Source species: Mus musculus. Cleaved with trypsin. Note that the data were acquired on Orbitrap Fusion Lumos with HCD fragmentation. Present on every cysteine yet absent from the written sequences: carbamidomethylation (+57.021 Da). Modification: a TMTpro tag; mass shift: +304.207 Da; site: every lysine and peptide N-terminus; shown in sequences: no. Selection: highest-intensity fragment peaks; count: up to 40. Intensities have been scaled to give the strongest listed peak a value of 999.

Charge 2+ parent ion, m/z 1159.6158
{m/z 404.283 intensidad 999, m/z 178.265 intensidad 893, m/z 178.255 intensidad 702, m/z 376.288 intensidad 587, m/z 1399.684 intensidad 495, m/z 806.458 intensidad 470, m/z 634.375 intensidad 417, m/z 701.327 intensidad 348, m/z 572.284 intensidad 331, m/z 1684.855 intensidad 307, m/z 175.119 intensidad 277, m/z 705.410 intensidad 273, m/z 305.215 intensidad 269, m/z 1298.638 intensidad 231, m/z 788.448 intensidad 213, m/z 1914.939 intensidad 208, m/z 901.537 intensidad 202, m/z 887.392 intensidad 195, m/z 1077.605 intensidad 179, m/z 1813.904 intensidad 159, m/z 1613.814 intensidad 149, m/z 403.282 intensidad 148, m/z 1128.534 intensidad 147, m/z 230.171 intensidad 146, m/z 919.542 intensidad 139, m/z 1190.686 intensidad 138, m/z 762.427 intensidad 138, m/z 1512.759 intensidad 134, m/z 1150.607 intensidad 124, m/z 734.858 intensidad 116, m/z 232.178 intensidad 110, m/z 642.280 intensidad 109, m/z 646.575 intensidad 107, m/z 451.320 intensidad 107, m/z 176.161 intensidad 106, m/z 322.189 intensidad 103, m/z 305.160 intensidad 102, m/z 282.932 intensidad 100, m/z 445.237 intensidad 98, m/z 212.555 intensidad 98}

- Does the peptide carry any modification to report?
  No, none.

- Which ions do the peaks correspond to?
  404.283 b1; 376.288 a1; 1399.684 y12; 806.458 b5; 634.375 b3; 701.327 y5; 572.284 y4; 1684.855 y15; 175.119 y1; 705.410 b4; 305.215 intact tag; 1298.638 y11; 788.448 b5-H2O; 1914.939 y17; 901.537 b6-H2O; 887.392 y7; 1077.605 b8; 1813.904 y16; 1613.814 y14; 1128.534 y9; 919.542 b6; 1190.686 b9; 1512.759 y13; 1150.607 precursor-H2O 2+; 322.189 y2; 305.160 y2-NH3

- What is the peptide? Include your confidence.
  VTEATITGLIQGEEYSFR
Confidence: secure, 99%